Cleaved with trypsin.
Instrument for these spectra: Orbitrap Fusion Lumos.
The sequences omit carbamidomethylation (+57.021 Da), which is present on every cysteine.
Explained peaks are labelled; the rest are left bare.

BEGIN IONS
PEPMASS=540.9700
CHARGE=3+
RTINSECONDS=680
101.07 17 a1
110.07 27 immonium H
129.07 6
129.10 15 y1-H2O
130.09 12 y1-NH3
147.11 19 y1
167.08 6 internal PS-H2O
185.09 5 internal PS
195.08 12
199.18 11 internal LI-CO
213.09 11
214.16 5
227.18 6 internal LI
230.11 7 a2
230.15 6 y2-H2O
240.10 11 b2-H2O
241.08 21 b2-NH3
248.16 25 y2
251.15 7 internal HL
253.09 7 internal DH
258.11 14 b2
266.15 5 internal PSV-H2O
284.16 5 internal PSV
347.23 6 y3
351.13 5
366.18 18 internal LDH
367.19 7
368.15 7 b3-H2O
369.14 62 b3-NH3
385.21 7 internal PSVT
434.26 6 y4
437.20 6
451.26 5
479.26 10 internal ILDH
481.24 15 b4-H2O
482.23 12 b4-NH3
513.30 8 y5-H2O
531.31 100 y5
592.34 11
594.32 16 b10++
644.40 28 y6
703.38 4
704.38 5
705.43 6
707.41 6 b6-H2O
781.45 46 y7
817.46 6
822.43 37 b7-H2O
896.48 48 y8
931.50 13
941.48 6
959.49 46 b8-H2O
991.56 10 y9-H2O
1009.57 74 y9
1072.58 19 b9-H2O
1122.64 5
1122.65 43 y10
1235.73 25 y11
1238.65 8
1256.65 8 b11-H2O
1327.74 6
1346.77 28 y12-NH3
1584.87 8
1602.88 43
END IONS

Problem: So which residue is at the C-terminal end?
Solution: K, that is, lysine.

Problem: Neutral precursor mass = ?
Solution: With 1.00728 as the proton mass, (m/z − 1.00728) × 3 = 1619.888 Da.

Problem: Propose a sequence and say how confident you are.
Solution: QEQLILDHLPSVTK, 0.99

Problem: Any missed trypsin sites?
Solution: None were missed.

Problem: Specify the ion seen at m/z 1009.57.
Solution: That peak, m/z 1009.57, is y9: the last 9 residues (LDHLPSVTK), charge 1+.